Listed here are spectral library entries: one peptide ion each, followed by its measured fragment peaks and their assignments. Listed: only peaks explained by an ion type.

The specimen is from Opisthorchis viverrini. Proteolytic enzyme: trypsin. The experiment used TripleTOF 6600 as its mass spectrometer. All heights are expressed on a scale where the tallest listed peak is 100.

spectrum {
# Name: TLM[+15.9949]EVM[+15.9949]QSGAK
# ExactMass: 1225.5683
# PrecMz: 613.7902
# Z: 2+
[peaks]
(130.081,10.0) = y1-NH3
(187.144,100.0) = a2
(215.137,39.2) = b2
(275.171,15.0) = y3
(277.082,10.0) = int. M[+15.9949]E
(362.176,26.3) = b3
(376.158,21.4) = int. M[+15.9949]EV
(474.728,47.7) = y9-CH4SO²⁺
(490.250,10.0) = y5
(491.219,25.0) = b4
(497.733,10.1) = y9-H2O²⁺
(506.727,85.0) = y9²⁺
(563.255,31.5) = y10²⁺
(590.281,19.2) = b5
(637.297,80.0) = y6
(736.371,49.2) = y7
(737.333,10.0) = b6
(865.376,70.0) = b7
(865.411,60.0) = y8
(948.458,51.4) = y9-CH4SO
(1009.450,31.3) = b9
(1012.444,60.0) = y9
}
Estimated confidence: high, 99%

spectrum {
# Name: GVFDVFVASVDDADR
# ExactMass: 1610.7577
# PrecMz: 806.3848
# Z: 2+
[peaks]
(120.081,34.9) = Imm-F
(129.102,20.9) = a2
(157.094,20.9) = b2
(175.120,10.5) = y1
(215.104,7.9) = int. DV
(247.141,7.0) = int. VF
(263.102,17.4) = int. FD
(304.173,18.4) = b3
(361.181,20.9) = y3
(362.174,10.5) = int. VFD
(419.184,34.9) = b4
(490.266,18.5) = a5
(518.256,70.7) = b5
(591.225,15.8) = y5
(637.333,11.4) = a6
(647.298,17.8) = b6-H2O
(665.337,20.9) = b6
(690.327,20.9) = y6
(746.416,10.5) = b7-H2O
(764.378,28.0) = b7
(777.354,41.9) = y7
(797.383,14.0) = precursor-H2O²⁺
(835.458,14.0) = b8
(848.388,60.4) = y8
(947.443,68.2) = y9
(1094.503,100.0) = y10
(1193.567,26.3) = y11
(1308.627,17.6) = y12
(1455.668,10.5) = y13
}
Estimated confidence: high, 99%

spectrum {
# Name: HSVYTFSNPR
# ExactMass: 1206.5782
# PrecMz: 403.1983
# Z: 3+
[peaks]
(120.081,85.5) = Imm-F
(225.093,10.0) = b2
(272.172,23.5) = y2
(306.155,10.0) = b3-H2O
(310.657,13.2) = y5²⁺
(324.169,32.5) = b3
(386.219,43.2) = y3
(397.202,22.5) = precursor-H2O³⁺
(473.244,100.0) = y4
(487.236,45.7) = b4
(570.273,40.0) = b5-H2O
(588.263,25.0) = b5
(620.315,44.9) = y5
(717.342,9.6) = b6-H2O
(721.381,12.5) = y6
(735.368,10.7) = b6
(804.390,5.0) = b7-H2O
(805.385,5.0) = b7-H2O M+1
}
Estimated confidence: high, 99%